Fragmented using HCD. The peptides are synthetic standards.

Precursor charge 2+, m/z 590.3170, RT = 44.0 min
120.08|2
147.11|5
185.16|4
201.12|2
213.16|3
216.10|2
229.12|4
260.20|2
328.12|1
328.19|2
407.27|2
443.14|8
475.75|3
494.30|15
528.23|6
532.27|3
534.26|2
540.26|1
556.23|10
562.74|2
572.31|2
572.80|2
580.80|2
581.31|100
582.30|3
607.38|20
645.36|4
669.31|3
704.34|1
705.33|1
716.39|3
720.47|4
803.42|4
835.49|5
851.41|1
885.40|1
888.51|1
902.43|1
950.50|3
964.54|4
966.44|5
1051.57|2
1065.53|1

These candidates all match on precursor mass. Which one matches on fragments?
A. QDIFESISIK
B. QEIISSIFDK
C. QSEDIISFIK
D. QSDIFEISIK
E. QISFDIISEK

Candidate C: QSEDIISFIK.

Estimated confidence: 99%
Annotation:
prec-H2O(2+)	581.31
y5	607.38
y4	494.30
b5-NH3	556.23
b4-NH3	443.14
y7	835.49
y1	147.11
int. DI	229.12
y8	964.54
y6	720.47
b6-NH3	669.31
y3	407.27
b2	216.10
imm F	120.08
y2	260.20
y9	1051.57
int. IS	201.12
b8-H2O	902.43
b3-NH3	328.12